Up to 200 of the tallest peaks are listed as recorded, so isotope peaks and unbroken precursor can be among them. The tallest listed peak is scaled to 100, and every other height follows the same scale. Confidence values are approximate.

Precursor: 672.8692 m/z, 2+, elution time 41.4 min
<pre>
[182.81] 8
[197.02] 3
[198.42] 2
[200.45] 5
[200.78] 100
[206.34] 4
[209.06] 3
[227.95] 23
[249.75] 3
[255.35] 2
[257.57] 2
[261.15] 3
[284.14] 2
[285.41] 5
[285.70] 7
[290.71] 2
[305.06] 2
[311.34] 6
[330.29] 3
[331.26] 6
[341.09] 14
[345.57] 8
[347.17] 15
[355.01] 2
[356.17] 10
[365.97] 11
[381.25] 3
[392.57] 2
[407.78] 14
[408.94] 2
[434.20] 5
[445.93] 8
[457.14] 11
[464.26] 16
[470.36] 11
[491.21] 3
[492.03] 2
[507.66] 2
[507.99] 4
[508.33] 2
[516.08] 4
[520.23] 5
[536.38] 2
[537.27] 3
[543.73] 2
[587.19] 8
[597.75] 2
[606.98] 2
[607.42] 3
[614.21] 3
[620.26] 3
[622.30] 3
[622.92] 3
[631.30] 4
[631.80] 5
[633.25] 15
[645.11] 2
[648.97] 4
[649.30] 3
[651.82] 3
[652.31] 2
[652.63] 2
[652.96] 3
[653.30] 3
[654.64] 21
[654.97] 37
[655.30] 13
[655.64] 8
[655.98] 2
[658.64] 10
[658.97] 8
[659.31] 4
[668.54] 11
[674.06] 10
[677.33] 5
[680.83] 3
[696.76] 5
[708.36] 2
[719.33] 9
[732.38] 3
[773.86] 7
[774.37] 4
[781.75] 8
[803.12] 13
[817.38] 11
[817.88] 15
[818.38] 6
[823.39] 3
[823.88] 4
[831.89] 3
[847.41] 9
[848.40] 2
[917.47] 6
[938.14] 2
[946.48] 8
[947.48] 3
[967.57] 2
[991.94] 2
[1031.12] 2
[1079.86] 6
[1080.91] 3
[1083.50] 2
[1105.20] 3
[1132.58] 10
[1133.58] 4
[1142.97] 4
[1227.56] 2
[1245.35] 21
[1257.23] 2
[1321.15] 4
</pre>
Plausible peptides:
1. LVSVVDVIDQ(deam)TR, probability 55%
2. anything else, probability 45%
Peak assignments:
ion	m/z
y4	520.23
y6	732.38
y7	847.41
y8	946.48
y10	1132.58
b4-H2O	381.25
y8 iso1	947.48
y10 iso1	1133.58

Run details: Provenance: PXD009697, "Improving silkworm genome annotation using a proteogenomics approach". Sample from Bombyx mori. Proteogenomic reannotation of the silkworm genome using about 9.8 million mass spectra pooled from earlier proteomics analyses of many silkworm tissues (silk glands, gonads, head, brain, endocrine glands, hemolymph, fat body, embryo) of domestic silkworm and posterior silk gland of wild silkworm. Spectra were searched to find new genes, splice variants and corrected gene models. Protein digestion was performed with trypsin. Run on LTQ Orbitrap.